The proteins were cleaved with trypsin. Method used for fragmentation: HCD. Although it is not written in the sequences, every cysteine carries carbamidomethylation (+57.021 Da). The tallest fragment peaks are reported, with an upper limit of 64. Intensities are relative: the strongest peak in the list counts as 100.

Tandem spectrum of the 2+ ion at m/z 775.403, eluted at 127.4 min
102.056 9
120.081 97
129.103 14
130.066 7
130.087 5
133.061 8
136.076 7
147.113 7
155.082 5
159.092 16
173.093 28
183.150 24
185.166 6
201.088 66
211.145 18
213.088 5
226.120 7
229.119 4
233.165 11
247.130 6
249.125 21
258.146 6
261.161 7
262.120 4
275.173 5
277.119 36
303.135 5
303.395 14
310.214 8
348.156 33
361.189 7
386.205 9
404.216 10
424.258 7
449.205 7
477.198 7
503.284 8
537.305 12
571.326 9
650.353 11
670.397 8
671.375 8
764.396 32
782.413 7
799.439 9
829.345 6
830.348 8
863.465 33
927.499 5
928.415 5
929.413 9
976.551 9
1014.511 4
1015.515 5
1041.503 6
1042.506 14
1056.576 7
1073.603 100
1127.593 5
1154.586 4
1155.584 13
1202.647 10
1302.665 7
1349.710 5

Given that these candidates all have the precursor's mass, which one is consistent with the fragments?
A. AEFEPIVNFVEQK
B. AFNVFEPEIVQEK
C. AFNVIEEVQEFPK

AEFEPIVNFVEQK, candidate A. Count of matched b and y ions: 15 for A, 3 for B and 1 for C.

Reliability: very strong, 99%
Peak labels:
mz,ion
147.11,y1
275.17,y2
404.22,y3
503.28,y4
650.35,y5
764.40,y6
863.47,y7
976.55,y8
1073.60,y9
537.31,y9++
1202.65,y10
1349.71,y11
201.09,b2
348.16,b3
477.20,b4
129.10,y1-H2O
130.09,y1-NH3
258.15,y2-NH3
386.21,y3-H2O
1056.58,y9-NH3
173.09,a2
449.21,a4
183.15,int PI-CO
211.15,int PI
229.12,int VE
249.13,int EF-CO
262.12,int NF
277.12,int EF
310.21,int PIV
361.19,int VNF
424.26,int PIVN
571.33,int PIVNF
670.40,int PIVNFV
102.06,imm E
120.08,imm F